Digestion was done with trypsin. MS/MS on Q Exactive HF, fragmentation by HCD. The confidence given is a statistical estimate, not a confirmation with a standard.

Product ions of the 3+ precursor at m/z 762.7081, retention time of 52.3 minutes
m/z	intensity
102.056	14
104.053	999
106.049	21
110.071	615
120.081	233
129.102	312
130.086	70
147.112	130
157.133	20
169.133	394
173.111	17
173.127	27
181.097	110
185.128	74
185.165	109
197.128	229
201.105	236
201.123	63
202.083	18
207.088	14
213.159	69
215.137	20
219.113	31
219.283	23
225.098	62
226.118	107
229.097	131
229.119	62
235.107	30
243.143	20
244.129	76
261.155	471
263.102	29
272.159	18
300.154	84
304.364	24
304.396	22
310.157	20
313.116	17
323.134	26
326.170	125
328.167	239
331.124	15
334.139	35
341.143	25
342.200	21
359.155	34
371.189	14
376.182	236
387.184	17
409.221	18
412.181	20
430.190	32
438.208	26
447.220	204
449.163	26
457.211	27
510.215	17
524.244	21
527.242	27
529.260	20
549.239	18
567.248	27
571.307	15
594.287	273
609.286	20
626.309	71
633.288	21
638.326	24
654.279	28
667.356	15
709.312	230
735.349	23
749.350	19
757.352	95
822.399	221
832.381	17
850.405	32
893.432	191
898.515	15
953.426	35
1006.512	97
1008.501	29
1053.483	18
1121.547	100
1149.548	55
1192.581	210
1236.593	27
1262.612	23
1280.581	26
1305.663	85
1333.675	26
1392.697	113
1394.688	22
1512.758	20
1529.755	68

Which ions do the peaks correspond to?
147.112: y1 +K
261.155: y2 +N
376.182: y3 +D
447.220: y4 +A
594.287: y5 +F
709.312: y6 +D
822.399: y7 +L
893.432: y8 +A
1006.512: y9 +L
1121.547: y10 +D
1192.581: y11 +A
1305.663: y12 +I
1392.697: y13 +S
1529.755: y14 +H
229.097: b2 +MP
328.167: b3 +V
457.211: b4 +E
757.352: b7 +SNV
1280.581: b12
129.102: y1-H2O
130.086: y1-NH3
243.143: y2-H2O
244.129: y2-NH3
359.155: y3-NH3
430.190: y4-NH3
310.157: b3-H2O
201.105: a2
157.133: IA-CO internal
169.133: PV-CO internal
173.127: SI-CO internal
185.128: IA internal
197.128: PV internal
201.123: SI internal
202.083: SN internal
207.088: HS-H2O internal
219.113: FA internal
225.098: HS internal
229.119: VE internal
235.107: DF-CO internal
263.102: DF internal
272.159: SIA internal
300.154: IAD internal
313.116: ESN-H2O internal
326.170: PVE internal
331.124: ESN internal
334.139: DFA internal
371.189: ADLA internal
387.184: SIAD internal
409.221: HSIA internal
438.208: SNVH internal
449.163: DFAD internal
527.242: PVESN internal
626.309: PVESNV internal
102.056: imm. E
104.053: imm. M
110.071: imm. H
120.081: imm. F

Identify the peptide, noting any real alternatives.
MPVESNVHSIADLALDFADNK 99%